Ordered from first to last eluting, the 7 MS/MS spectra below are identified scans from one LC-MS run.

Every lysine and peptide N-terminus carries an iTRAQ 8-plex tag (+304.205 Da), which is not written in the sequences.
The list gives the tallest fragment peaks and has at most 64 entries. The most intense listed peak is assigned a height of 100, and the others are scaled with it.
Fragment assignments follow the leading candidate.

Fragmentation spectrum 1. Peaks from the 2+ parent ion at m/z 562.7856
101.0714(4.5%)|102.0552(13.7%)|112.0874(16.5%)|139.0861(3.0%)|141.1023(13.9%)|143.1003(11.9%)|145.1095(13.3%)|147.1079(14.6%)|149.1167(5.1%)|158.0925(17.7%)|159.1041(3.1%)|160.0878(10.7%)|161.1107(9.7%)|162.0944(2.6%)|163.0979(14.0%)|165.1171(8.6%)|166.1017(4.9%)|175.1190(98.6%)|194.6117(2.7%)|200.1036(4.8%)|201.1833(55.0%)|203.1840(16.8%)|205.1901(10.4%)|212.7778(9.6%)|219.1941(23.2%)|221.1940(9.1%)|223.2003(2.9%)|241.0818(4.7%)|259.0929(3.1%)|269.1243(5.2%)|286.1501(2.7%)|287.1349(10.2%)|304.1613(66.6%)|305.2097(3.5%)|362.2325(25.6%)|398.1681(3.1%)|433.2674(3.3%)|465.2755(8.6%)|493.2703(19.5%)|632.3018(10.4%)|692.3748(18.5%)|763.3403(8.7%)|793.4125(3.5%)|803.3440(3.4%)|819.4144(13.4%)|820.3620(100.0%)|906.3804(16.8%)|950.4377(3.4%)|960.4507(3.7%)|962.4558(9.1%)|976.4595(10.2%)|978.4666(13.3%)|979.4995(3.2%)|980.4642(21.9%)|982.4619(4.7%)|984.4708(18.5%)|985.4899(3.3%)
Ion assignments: 175.1190 y1 +R; 304.1613 y2 +E; 632.3018 y5 +AQE; 763.3403 y6 +M; 362.2325 b1 +G; 493.2703 b2 +M; 692.3748 b4 +AQ; 950.4377 b6 +EE; 158.0925 y1-NH3; 286.1501 y2-H2O; 287.1349 y2-NH3; 465.2755 a2; 101.0714 imm. Q; 102.0552 imm. E; 112.0874 imm. R-NH3; 305.2097 cleaved tag
Assignment: GMAQEER
Certainty: 95%
Runners-up: none
PTMs: only the fixed ones
Measured neutral mass: 1123.557 Da

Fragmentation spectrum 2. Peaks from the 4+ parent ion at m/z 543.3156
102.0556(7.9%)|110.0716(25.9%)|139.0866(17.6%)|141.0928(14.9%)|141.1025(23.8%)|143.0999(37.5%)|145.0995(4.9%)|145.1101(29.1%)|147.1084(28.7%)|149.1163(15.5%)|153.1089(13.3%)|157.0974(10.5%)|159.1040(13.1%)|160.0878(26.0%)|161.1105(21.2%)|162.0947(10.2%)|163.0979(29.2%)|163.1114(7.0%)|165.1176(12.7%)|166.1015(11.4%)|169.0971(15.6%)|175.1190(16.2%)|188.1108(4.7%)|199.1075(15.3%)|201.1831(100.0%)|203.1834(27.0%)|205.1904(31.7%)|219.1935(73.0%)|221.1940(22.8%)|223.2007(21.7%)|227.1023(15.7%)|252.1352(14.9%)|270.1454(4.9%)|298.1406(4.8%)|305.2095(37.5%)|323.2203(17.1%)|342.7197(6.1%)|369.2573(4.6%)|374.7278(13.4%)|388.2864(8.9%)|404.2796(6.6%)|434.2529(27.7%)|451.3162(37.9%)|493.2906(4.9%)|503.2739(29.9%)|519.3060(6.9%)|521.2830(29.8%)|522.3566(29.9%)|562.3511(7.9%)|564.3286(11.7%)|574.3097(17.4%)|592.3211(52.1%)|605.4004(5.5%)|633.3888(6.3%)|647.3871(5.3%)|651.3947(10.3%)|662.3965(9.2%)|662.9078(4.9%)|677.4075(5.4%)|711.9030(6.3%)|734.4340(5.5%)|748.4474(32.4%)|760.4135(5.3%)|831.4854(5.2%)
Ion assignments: 451.3162 y1 +K; 522.3566 y2 +A; 651.3947 y3 +E; 748.4474 y4 +P; 374.7278 y4(2+); 434.2529 b1 +E; 521.2830 b2 +S; 592.3211 b3 +A; 760.4135 b5 +PA; 647.3871 b7(2+) +TK; 711.9030 b8(2+) +E; 633.3888 y3-H2O; 503.2739 b2-H2O; 574.3097 b3-H2O; 493.2906 a2; 564.3286 a3; 252.1352 internal PAT-H2O; 270.1454 internal PAT; 298.1406 internal PEA; 734.4340 internal ATKE; 831.4854 internal PATKE; 102.0556 imm. E; 305.2095 cleaved tag
Assignment: ESAPATKEPEAK
Certainty: 99%
Runners-up: none
PTMs: only the fixed ones
Measured neutral mass: 2169.233 Da

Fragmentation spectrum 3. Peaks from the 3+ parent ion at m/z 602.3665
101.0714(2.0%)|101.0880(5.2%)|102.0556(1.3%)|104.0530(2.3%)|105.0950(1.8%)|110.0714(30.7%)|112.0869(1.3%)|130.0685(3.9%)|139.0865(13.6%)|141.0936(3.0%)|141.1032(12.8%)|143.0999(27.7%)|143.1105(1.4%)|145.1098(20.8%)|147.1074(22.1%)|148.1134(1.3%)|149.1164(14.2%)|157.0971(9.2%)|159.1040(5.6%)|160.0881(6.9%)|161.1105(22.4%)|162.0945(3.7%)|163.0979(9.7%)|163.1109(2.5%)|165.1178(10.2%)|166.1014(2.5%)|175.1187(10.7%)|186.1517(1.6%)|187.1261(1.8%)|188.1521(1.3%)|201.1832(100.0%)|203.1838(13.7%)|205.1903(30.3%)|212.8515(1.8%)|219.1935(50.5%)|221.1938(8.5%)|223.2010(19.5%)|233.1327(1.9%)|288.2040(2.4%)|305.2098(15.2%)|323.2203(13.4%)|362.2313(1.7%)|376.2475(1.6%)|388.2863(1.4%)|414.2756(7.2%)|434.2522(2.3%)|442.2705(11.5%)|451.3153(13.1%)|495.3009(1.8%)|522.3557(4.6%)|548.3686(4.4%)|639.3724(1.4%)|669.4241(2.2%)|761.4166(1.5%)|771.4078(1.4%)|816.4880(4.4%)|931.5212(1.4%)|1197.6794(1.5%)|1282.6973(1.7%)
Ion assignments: 451.3153 y1 +K; 522.3557 y2 +A; 669.4241 y3 +F; 816.4880 y4 +F; 931.5212 y5 +D; 442.2705 b1 +H; 495.3009 b3(2+) +KD; 414.2756 a1; 110.0714 imm. H; 305.2098 cleaved tag
Assignment: HKDFFAK
Certainty: 90%
Runners-up: none
PTMs: only the fixed ones
Measured neutral mass: 1804.078 Da

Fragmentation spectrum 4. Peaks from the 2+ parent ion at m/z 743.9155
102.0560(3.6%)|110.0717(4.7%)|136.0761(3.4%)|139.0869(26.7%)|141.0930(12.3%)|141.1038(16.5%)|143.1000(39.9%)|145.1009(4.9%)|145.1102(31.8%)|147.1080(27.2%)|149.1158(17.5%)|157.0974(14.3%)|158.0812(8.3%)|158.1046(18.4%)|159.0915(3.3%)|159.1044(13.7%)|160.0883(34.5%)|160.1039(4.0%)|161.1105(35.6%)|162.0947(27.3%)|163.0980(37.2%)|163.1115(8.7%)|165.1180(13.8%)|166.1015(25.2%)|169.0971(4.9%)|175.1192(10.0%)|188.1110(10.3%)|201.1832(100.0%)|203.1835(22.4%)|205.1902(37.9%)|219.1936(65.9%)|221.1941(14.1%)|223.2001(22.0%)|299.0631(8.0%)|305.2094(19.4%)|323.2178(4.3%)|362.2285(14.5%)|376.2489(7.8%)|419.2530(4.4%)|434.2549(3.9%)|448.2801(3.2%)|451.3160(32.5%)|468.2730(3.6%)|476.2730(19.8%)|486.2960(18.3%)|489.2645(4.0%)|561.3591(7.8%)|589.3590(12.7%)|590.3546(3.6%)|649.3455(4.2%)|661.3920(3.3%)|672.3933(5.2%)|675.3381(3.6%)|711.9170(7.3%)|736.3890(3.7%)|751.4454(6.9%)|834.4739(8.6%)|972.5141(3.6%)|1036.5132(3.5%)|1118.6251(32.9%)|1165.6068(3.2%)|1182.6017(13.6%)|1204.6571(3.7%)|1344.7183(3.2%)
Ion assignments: 451.3160 y1 +K; 751.4454 y4 +GGW; 362.2285 b1 +G; 476.2730 b2 +N; 589.3590 b3 +L; 736.3890 b4 +M(ox); 1036.5132 b7 +GGW; 834.4739 y5-CH4SO; 672.3933 b4-CH4SO; 972.5141 b7-CH4SO; 448.2801 a2; 561.3591 a3; 711.9170 prec-CH4SO(2+); 159.0915 imm. W; 305.2094 cleaved tag
Assignment: GNLM(ox)GGWK
Certainty: 90%
Runners-up: none
PTMs: oxidation on M4
Measured neutral mass: 1485.816 Da

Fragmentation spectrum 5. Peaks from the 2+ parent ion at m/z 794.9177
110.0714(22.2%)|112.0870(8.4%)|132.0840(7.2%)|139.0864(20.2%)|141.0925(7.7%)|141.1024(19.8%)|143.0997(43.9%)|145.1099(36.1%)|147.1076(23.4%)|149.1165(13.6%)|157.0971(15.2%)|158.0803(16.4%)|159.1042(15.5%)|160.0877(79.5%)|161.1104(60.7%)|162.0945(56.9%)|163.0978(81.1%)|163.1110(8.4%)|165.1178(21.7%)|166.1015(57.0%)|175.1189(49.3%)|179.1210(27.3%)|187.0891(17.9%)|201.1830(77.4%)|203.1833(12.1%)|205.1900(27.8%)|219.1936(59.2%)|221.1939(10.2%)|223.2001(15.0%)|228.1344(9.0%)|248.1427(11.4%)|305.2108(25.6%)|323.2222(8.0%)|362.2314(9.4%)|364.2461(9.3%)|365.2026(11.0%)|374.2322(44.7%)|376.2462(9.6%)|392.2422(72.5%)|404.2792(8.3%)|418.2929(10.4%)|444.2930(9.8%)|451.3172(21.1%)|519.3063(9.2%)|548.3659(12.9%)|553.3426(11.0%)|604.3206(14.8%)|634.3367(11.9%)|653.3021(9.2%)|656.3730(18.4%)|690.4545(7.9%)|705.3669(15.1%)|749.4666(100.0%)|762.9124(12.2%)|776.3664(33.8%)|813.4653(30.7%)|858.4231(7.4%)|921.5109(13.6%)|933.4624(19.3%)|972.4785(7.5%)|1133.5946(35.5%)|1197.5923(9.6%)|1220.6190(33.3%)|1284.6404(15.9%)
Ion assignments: 175.1189 y1 +R; 813.4653 y7; 1197.5923 y11; 392.2422 b1 +S; 604.3206 b3 +PD; 776.3664 b5 +GD; 972.4785 b7 +PV; 553.3426 y5-CH4SO; 749.4666 y7-CH4SO; 921.5109 y9-CH4SO; 1133.5946 y11-CH4SO; 364.2461 a1; 762.9124 prec-CH4SO(2+); 112.0870 imm. R-NH3; 305.2108 cleaved tag
Assignment: SPDGDPVPVVM(ox)R
Certainty: 90%
Runners-up: none
PTMs: oxidation on M11
Measured neutral mass: 1587.821 Da

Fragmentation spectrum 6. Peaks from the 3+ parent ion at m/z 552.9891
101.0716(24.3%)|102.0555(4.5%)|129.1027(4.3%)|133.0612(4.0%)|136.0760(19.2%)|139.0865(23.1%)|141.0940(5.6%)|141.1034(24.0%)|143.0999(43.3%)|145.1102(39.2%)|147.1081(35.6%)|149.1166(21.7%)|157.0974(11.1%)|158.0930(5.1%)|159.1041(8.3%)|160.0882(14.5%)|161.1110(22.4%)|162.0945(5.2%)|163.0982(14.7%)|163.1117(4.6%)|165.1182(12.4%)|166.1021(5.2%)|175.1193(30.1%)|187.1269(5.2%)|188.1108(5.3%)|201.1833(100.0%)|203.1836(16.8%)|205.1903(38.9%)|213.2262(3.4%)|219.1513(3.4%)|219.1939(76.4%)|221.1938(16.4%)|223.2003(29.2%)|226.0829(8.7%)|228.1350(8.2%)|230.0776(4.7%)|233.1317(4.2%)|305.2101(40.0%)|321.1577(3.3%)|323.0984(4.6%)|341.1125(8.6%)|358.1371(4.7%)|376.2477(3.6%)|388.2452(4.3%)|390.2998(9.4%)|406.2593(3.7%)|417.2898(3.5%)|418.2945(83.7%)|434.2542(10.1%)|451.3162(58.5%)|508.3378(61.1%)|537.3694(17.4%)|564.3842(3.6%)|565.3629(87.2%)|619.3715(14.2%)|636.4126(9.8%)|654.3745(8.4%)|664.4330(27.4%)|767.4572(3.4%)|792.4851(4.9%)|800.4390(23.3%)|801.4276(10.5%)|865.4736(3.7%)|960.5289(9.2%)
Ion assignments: 451.3162 y1 +K; 508.3378 y2 +G; 418.2945 b1 +L; 565.3629 b2 +F; 664.4330 b3 +V; 792.4851 b4 +Q; 619.3715 y3-NH3; 390.2998 a1; 537.3694 a2; 358.1371 internal QND; 101.0716 imm. Q; 305.2101 cleaved tag
Assignment: LFVQNDQGK
Certainty: 99%
Runners-up: none
PTMs: only the fixed ones
Measured neutral mass: 1655.945 Da

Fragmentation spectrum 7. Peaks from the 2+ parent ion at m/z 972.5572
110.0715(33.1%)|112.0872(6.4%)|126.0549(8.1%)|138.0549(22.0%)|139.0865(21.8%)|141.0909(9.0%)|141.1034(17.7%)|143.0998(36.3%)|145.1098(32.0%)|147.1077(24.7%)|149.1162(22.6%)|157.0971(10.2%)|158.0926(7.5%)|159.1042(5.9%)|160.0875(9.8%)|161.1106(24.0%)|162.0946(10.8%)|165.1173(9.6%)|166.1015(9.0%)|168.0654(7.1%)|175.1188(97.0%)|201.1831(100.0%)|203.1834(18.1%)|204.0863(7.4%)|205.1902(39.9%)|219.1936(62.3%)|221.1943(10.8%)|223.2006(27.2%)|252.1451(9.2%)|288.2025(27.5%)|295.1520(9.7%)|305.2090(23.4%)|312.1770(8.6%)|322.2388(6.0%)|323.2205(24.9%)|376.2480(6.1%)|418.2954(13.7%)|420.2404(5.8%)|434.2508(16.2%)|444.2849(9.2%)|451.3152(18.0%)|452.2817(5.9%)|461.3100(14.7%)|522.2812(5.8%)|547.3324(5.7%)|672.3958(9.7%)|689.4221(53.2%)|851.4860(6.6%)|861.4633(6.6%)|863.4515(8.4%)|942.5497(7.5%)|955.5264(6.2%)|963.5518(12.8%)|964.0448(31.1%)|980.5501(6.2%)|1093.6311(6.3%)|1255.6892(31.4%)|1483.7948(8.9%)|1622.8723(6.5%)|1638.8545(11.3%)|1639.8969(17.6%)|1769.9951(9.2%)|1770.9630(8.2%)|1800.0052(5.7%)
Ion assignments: 175.1188 y1 +R; 312.1770 y2 +H; 851.4860 y7; 1255.6892 y10 +YQI; 1483.7948 y12 +LD; 461.3100 b1 +R; 689.4221 b3 +LD; 980.5501 b5 +YQ; 1093.6311 b6 +I; 1769.9951 b12; 158.0926 y1-NH3; 295.1520 y2-NH3; 522.2812 y4-NH3; 672.3958 b3-NH3; 963.5518 prec-H2O(2+); 964.0448 prec-NH3(2+); 110.0715 imm. H; 112.0872 imm. R-NH3
Assignment: RLDYQIALQNLHR
Certainty: 99%
Runners-up: none
PTMs: only the fixed ones
Measured neutral mass: 1943.100 Da

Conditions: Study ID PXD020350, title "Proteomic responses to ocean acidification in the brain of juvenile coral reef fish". The biological source of the sample is Acanthochromis polyacanthus. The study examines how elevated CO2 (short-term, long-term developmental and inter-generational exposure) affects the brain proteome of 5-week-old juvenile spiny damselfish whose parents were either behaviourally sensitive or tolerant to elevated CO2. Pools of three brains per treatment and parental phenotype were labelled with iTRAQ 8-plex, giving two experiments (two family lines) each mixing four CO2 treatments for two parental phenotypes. Whole brain proteins from AllPrep flow-through, acetone precipitated, urea lysis, trypsin digestion, Sep-Pak desalting, iTRAQ 8-plex labelling of pooled samples, SCX fractionation into 15 fractions, nanoLC-MS/MS on Q Exactive HF, positive mode, top-10 HCD, three technical replicates. The protein sample was treated with trypsin for digestion. Instrument used: Q Exactive HF.